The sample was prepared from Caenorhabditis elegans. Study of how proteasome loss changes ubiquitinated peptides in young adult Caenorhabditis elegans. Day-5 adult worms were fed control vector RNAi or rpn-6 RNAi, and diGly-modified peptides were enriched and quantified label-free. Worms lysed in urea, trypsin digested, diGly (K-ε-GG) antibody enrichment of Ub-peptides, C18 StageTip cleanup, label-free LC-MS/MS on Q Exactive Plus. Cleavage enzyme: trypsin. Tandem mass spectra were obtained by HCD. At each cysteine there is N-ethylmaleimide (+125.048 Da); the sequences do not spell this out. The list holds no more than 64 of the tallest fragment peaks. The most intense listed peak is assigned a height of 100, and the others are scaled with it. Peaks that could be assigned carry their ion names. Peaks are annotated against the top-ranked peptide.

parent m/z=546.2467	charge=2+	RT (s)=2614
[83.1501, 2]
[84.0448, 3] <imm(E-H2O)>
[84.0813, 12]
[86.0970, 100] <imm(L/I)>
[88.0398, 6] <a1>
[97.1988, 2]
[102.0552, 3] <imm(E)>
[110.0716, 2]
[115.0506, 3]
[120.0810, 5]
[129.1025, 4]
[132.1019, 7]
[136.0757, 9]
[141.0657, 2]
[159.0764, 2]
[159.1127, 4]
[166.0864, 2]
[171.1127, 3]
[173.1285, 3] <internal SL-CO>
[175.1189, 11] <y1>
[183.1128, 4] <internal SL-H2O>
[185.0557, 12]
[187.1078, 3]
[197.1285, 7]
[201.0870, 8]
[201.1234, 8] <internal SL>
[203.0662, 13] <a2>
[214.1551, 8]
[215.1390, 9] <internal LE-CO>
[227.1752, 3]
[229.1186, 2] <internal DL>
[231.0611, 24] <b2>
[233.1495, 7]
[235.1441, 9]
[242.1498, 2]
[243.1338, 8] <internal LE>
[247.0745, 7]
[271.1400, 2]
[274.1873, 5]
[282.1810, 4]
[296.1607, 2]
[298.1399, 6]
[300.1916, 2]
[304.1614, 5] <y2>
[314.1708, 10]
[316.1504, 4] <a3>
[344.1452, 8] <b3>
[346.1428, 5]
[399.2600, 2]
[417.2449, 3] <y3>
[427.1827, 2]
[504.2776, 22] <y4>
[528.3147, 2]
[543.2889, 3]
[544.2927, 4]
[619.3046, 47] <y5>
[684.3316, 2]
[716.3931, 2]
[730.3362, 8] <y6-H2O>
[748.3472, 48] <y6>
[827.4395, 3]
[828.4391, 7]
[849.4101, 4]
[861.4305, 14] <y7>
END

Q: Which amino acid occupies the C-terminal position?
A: R (arginine).

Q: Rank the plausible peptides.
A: DDLEDSLER, 99%

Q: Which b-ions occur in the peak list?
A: b2 and b3.

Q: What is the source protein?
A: Myosin-4 (unc-54, P02566), residues 1041 to 1049.

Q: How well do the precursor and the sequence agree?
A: The error is +0.9 ppm, given a calculated m/z of 546.2462.